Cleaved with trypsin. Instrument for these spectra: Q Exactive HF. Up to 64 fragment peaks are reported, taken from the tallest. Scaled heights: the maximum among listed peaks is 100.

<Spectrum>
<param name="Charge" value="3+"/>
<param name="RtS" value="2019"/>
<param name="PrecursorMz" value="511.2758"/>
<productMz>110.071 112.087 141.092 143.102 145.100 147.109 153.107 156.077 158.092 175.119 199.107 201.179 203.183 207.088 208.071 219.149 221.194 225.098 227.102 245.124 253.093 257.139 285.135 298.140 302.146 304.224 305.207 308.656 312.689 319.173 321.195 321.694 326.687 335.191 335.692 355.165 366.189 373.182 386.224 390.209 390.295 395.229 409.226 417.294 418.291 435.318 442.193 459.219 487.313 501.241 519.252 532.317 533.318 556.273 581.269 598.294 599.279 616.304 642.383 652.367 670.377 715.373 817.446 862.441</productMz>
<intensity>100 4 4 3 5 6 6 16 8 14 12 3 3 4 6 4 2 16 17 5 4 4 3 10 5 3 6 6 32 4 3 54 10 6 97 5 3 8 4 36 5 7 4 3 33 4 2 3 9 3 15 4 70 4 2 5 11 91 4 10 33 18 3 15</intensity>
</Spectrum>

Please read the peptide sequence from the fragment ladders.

Given a precursor m/z of 511.2758 and a charge of 3+, the neutral mass equals 1530.806 Da.

y ladder (C-terminus first), start = water + proton (19.018):
y1 175.119: +156.101 = R
y3 319.173: +144.054 = perhaps G + S (order unknown)
y4 390.209: +71.036 = A
y5 519.252: +129.043 = E
y6 616.304: +97.052 = P
y7 715.373: +99.069 = V
y8 862.441: +147.068 = F
Subtract the last y ion from the whole peptide (MH+): 669.37 = a stretch that the mass alone does not identify

The b ladder begins at 1.007 (a proton) and is read from the N-terminus:
b2 533.318: +532.311 = perhaps D + L/I, or E + V, or M + P, or N + N, after taking off the terminal +304.21 (order unknown)
b3 670.377: +137.059 = H
b4 817.446: +147.069 = F

That gives [532.311 Da]HFVPEA[144.054 Da]R; these steps do not settle the rest.

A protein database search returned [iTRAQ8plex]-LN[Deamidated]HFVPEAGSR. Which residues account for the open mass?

532.311 = [iTRAQ8plex]-LN[Deamidated] (calculated 532.316)
144.054 = GS (calculated 144.053)
Total: 1530.810 Da calculated, 1530.806 Da from the precursor.

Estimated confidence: very strong
Fragment annotation:
110.071: H immonium
112.087: R-NH3 immonium
158.092: y1-NH3
175.119: y1
199.107: internal PE-CO
225.098: internal N[Deamidated]H-CO
227.102: internal PE
245.124: y2-NH3
253.093: internal N[Deamidated]H
257.139: internal HF-CO
285.135: internal HF
298.140: internal PEA
302.146: y3-NH3
308.656: y6++
319.173: y3
326.687: b3-H2O++
335.692: b3++
373.182: y4-NH3
390.209: y4
409.226: b4++
442.193: internal PEAGS
501.241: y5-H2O
519.252: y5
533.318: b2
598.294: y6-H2O
599.279: y6-NH3
616.304: y6
642.383: a3
652.367: b3-H2O
670.377: b3
715.373: y7
817.446: b4
862.441: y8